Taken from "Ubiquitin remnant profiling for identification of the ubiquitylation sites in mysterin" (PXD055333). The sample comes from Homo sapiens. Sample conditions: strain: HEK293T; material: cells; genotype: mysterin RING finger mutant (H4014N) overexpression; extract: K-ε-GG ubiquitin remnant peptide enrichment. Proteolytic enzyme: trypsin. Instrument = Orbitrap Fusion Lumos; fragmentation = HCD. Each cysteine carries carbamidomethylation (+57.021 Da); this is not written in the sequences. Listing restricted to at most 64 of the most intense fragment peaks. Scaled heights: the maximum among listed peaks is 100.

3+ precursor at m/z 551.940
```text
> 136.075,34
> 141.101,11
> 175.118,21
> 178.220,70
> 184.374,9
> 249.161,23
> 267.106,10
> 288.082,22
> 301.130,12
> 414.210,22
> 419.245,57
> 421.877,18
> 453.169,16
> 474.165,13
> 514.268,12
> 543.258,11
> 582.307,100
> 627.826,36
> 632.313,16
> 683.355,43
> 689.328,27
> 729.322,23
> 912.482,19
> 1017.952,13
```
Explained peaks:
y1+ +R 175.118
y3+ +ML 419.245
y4+ +Y 582.307
y5+ +T 683.355
y10++ 689.328
b3+ +LYH 414.210
b4+ +E 543.258
b6+ +AD 729.322
a2+ 249.161
internal YH 301.130
imm. Y 136.075
Sequence: LYHEADK(gg)TYMLR
Confidence: 99%
Other candidates: none
PTMs: a diglycine remnant of ubiquitin on K7
Theoretical neutral mass: 1652.7981 Da
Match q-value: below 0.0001
From protein: TIP41-like protein (TIPRL, O75663)
Protein positions: 201-212
Species: Homo sapiens
Observed mass: 1652.798 Da